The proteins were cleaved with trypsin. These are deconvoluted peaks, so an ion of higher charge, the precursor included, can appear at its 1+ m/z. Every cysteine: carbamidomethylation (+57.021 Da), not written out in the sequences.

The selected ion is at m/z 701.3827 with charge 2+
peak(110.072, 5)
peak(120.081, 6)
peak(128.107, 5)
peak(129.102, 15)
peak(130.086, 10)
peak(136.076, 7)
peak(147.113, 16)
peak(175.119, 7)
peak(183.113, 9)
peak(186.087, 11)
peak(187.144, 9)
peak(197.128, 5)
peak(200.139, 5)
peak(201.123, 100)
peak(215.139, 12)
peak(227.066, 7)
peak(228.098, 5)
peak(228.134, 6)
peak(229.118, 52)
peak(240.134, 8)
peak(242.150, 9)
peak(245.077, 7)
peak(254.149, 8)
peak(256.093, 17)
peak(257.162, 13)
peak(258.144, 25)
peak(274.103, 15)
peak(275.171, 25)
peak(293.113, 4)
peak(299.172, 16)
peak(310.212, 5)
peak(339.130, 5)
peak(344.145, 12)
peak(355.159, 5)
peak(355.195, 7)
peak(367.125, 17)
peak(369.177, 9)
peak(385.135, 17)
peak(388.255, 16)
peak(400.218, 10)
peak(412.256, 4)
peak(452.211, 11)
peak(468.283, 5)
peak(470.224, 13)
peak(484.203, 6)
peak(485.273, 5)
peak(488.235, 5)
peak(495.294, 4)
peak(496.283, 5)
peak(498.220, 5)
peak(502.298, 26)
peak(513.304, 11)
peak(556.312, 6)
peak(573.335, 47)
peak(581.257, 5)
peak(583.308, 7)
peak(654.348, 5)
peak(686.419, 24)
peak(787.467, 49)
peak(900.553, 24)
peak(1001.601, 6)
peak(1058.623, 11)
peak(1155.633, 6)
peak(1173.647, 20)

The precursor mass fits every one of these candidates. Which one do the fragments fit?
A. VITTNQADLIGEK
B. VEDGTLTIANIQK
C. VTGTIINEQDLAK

Final answer: B, VEDGTLTIANIQK.

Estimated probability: 99%
Assigned peaks: 129.102 is y1-H2O, 130.086 is y1-NH3, 147.113 is y1, 186.087 is AN internal, 187.144 is TL-CO internal, 197.128 is TL-H2O internal, 200.139 is NI-CO internal, 201.123 is a2, 215.139 is TL internal, 227.066 is ED-H2O internal, 228.134 is NI internal, 229.118 is b2, 242.150 is IQ internal, 245.077 is ED internal, 256.093 is DGT-H2O internal, 257.162 is y2-H2O, 258.144 is y2-NH3, 274.103 is DGT internal, 275.171 is y2, 299.172 is IAN internal, 344.145 is b3, 388.255 is y3, 400.218 is TIAN internal, 412.256 is IANI internal, 484.203 is b5-H2O, 485.273 is y4-NH3, 502.298 is y4, 556.312 is y5-NH3, 573.335 is y5, 686.419 is y6, 787.467 is y7, 900.553 is y8, 1001.601 is y9, 1058.623 is y10, 1155.633 is y11-H2O, 1173.647 is y11